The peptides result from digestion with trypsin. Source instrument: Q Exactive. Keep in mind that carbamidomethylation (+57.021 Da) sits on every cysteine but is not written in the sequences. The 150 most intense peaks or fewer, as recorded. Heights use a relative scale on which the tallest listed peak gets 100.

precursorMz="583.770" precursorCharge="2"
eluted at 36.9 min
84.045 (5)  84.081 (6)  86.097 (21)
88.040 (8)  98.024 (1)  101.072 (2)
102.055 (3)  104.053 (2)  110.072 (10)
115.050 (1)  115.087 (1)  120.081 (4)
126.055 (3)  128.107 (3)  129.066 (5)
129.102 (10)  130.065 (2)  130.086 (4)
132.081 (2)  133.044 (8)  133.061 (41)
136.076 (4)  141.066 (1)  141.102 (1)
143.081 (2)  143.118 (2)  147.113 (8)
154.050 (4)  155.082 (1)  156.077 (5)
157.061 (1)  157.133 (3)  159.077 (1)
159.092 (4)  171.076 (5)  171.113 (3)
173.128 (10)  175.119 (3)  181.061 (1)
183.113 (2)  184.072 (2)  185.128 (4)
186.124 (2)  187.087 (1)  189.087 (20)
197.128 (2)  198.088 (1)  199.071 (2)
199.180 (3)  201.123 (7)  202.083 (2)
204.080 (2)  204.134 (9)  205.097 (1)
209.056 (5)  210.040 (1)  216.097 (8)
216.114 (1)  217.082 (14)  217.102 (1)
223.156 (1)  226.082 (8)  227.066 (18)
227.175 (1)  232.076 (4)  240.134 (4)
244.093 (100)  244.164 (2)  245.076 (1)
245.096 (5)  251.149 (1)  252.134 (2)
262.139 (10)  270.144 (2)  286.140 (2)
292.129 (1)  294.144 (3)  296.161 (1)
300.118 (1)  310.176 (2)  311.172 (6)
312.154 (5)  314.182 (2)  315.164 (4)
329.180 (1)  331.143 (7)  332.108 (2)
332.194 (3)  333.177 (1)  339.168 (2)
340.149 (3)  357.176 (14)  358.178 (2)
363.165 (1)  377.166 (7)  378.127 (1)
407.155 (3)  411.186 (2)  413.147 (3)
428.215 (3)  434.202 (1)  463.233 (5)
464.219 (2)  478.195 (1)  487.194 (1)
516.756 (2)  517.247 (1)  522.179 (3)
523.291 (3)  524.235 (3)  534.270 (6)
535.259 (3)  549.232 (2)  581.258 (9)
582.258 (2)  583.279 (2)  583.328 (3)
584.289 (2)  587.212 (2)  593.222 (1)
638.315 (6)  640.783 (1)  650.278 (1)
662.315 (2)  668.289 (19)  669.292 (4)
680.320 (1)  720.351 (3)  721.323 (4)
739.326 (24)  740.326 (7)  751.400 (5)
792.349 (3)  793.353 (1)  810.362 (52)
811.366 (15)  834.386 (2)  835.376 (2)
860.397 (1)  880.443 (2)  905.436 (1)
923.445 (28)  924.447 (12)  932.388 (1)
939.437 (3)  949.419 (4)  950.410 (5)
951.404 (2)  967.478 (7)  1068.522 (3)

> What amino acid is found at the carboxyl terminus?
Lysine, i.e. K.

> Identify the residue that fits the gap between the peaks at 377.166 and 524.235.
With a residue mass of 147.068, phenylalanine (F) matches the gap of 147.069.

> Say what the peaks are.
84.045 is imm. Q-NH3 | 84.081 is imm. K-NH3 | 86.097 is imm. L/I | 88.040 is a1 | 101.072 is imm. Q | 115.087 is internal AA-CO | 120.081 is imm. F | 129.102 is y1-H2O | 130.086 is y1-NH3 | 141.066 is internal AS-H2O | 143.081 is internal AA | 147.113 is y1 | 157.133 is internal IA-CO | 159.077 is internal AS | 185.128 is internal IA | 205.097 is internal GF | 216.097 is a2 | 217.102 is a2+i | 226.082 is b2-H2O | 227.066 is b2-NH3 | 244.093 is b2 | 245.096 is b2+i | 262.139 is y2 | 292.129 is internal SGF | 329.180 is a3 | 339.168 is b3-H2O | 340.149 is b3-NH3 | 357.176 is b3 | 358.178 is b3+i | 363.165 is internal ASGF | 377.166 is y3 | 378.127 is internal FDD | 407.155 is internal SGFD | 411.186 is b4-NH3 | 428.215 is b4 | 517.247 is y10-H2O²⁺ | 524.235 is y4 | 581.258 is y5 | 582.258 is y5+i | 650.278 is y6-H2O | 668.289 is y6 | 669.292 is y6+i | 739.326 is y7 | 740.326 is y7+i | 792.349 is y8-H2O | 793.353 is y8-H2O+i | 810.362 is y8 | 811.366 is y8+i | 905.436 is y9-H2O | 923.445 is y9 | 924.447 is y9+i

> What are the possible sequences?
DQIAASGFDDK, very high

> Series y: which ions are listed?
y1, y2, y3, y4, y5, y6, y7, y8 and y9.

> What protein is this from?
Signal recognition particle protein (ffh, A0ABX6EHS4, Methylocystis rosea), residues 361 to 371.

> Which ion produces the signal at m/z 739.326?
The signal at m/z 739.326 corresponds to y7, namely the last 7 residues (ASGFDDK), charge 1+.

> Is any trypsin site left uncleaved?
Missed sites: 0.